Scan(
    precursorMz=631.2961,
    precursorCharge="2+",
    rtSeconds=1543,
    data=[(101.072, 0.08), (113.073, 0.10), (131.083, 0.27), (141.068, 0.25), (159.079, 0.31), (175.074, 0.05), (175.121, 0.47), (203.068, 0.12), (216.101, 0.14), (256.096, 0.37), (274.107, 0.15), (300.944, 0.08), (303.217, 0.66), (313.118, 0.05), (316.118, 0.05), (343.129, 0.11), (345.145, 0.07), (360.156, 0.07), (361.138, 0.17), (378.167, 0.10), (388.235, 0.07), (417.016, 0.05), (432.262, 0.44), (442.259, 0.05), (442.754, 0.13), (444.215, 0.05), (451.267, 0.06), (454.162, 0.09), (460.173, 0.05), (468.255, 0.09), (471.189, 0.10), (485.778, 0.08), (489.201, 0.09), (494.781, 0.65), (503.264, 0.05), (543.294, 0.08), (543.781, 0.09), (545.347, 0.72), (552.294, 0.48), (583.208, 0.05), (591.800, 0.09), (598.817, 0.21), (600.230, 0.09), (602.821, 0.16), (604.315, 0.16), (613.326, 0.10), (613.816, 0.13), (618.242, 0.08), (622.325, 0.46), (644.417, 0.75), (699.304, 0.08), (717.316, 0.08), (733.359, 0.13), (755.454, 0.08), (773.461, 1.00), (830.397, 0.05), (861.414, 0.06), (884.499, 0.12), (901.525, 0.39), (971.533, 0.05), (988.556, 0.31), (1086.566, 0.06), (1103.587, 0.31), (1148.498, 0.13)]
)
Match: IGDDQETDAAAR
Reliability: probable, 90%
Modified residues: none | Elemental formula: C49H80N16O23 | Precursor mass error: +15.4 ppm | Matched intensity: 9% | Cleavages seen: 7 of 11 | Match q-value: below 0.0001 | From protein: DNA 3'-5' helicase (C122C_0276, A0A9Q3SV67) | Residues: 427-438 | Taxon: Leuconostoc gasicomitatum | Neutral mass: 1260.578 Da
Labelled peaks: 175.121 -> y1; 388.235 -> y4; 503.264 -> y5; 604.315 -> y6; 733.359 -> y7; 861.414 -> y8; 1148.498 -> y11; 101.072 -> immonium Q
Likely also present: GTDSQEVIEKR/2 at m/z 631.33, with 159.079 -> b2; 274.107 -> b3; 303.217 -> y2; 361.138 -> b4; 432.262 -> y3; 489.201 -> b5; 545.347 -> y4; 618.242 -> b6; 644.417 -> y5; 717.316 -> b7; 773.461 -> y6; 830.397 -> b8; 901.525 -> y7; 988.556 -> y8; 1103.587 -> y9

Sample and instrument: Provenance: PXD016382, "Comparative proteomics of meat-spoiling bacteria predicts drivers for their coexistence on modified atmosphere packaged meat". Recorded for this sample: material: bacterial cells; medium: meat simulation medium; time: exponential growth phase. Peptides were produced with trypsin as the protease. How were the spectra acquired? On Q Exactive HF-X, using HCD.